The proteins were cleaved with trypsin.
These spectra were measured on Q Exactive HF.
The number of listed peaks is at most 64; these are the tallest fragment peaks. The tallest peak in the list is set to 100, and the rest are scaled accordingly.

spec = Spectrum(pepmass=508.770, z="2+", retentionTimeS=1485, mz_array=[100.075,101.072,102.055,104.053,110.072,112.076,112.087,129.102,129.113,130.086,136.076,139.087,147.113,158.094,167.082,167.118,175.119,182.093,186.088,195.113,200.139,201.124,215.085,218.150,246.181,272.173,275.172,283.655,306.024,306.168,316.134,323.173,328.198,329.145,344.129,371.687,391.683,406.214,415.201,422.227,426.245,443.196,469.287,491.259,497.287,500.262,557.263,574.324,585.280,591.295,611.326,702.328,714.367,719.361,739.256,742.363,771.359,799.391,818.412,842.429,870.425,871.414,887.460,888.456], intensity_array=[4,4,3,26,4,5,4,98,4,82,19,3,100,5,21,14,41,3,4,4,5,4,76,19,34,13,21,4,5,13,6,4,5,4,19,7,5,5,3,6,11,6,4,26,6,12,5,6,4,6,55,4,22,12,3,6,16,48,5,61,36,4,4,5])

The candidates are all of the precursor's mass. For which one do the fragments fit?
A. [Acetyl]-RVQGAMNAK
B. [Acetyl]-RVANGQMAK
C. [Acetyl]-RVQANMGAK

The answer is [Acetyl]-RVQANMGAK, option C.

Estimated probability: 85%
Matched peaks: 101.072: immonium Q; 104.053: immonium M; 112.087: immonium R-NH3; 129.102: y1-H2O; 129.113: immonium R; 130.086: y1-NH3; 147.113: y1; 158.094: AN-CO internal; 186.088: AN internal; 200.139: y2-H2O; 201.124: y2-NH3; 218.150: y2; 275.172: y3; 306.168: b5^2; 371.687: b6^2; 391.683: b7-NH3^2; 406.214: y4; 426.245: b3; 469.287: a4; 497.287: b4; 500.262: precursor-NH3^2; 591.295: y6; 611.326: b5; 702.328: y7-NH3; 714.367: a6; 719.361: y7; 742.363: b6; 799.391: b7; 818.412: y8; 842.429: a8; 870.425: b8